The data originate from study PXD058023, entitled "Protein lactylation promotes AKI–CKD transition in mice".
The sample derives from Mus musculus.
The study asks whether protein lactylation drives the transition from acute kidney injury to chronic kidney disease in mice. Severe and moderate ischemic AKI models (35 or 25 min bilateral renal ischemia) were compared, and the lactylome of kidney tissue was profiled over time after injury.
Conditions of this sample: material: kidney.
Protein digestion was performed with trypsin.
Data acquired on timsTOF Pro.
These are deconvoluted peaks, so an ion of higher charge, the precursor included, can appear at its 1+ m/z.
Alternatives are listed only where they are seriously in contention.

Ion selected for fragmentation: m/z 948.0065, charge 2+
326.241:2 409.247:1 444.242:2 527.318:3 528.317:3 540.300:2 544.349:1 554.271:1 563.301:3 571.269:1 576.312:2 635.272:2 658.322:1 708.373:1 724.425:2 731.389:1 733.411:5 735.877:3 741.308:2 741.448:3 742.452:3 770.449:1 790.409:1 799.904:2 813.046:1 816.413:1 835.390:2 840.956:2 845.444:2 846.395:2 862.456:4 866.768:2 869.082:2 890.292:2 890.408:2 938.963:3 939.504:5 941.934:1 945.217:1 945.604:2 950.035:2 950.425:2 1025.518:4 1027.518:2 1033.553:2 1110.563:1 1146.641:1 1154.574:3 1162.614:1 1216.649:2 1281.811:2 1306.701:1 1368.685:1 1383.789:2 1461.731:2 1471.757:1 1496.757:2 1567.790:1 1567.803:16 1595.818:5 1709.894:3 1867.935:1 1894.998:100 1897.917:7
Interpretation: VSIVQK[hydroxyisobutyryl]EYEGLESSLK [probable, 90%]
Chemical formula: C84H139N19O30 | Error: +2.6 ppm | Matched intensity: 60% | Bond coverage: 9 of 15 | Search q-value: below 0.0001 | Species: Mus musculus | Neutral mass: 1893.998 Da | Residues whose order the peaks leave open: V1-I3, G10-L11, S13-K16
Fragment matches: 527.318 -> b5+, 563.301 -> y5+, 724.425 -> b6-NH3+, 731.389 -> b12++, 733.411 -> y7+, 741.448 -> b6+, 862.456 -> y8+, 939.504 -> prec-NH3++, 1025.518 -> y9+, 1033.553 -> b8+, 1154.574 -> y10+, 1162.614 -> b9+, 1368.685 -> y11+, 1461.731 -> b12+, 1496.757 -> y12+, 1595.818 -> y13+, 1894.998 -> prec+